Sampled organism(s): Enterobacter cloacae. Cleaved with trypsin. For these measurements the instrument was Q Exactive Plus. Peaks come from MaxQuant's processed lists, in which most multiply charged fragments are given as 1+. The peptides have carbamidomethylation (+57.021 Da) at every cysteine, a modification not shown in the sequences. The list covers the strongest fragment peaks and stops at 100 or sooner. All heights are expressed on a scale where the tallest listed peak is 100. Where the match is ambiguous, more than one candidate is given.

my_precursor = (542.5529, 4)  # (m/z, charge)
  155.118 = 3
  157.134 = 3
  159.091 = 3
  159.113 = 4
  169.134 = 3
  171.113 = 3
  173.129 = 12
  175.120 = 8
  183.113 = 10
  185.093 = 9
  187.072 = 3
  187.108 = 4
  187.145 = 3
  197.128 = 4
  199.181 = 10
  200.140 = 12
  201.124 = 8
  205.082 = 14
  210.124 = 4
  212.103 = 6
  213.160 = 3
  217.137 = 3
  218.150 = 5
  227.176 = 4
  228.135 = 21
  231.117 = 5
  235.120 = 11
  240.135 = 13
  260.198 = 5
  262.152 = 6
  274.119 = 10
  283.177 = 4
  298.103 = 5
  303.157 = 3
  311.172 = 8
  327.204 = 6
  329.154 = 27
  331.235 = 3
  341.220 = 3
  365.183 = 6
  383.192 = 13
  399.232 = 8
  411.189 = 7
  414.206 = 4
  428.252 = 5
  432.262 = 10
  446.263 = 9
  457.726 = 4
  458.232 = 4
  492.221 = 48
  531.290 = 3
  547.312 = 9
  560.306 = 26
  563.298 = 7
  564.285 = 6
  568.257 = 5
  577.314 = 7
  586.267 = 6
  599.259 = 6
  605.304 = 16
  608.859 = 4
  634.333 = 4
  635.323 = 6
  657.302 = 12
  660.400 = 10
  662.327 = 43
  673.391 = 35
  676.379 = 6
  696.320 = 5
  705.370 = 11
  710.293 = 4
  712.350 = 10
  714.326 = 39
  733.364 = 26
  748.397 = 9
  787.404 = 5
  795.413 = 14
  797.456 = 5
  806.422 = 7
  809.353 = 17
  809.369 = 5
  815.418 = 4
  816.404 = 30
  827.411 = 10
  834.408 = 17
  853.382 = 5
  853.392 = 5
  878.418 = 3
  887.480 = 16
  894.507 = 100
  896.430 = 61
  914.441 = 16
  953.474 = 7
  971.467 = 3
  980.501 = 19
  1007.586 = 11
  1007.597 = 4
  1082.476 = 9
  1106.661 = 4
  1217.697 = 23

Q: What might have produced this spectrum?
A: RGDYLGATVQVIPHITN[Deamidated]AIK (0.99)

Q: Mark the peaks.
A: 260.20 = y_2 | 331.24 = y_3 | 446.26 = y_4 | 547.31 = y_5 | 660.40 = y_6 | 797.46 = y_7 | 399.23 = y_7(2+) | 894.51 = y_8 | 1007.59 = y_9 | 1106.66 = y_10 | 329.15 = b_3 | 492.22 = b_4 | 605.30 = b_5 | 303.16 = b_5(2+) | 662.33 = b_6 | 733.36 = b_7 | 834.41 = b_8 | 428.25 = y_4-H2O | 1217.70 = y_11-NH3 | 608.86 = y_11-H2O(2+) | 816.40 = b_8-H2O | 577.31 = a_5 | 634.33 = a_6 | 705.37 = a_7 | 806.42 = a_8 | 327.20 = VQV internal | 341.22 = QVI internal

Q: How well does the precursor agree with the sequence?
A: A theoretical m/z of 542.5522 puts the error at +1.3 ppm.

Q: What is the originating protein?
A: CTP synthase (pyrG, A0A155Z004), residues 105 to 124; it is shared, with other genes numbering 1.

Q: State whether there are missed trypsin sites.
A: The enzyme failed to cut after R1, giving a count of 1.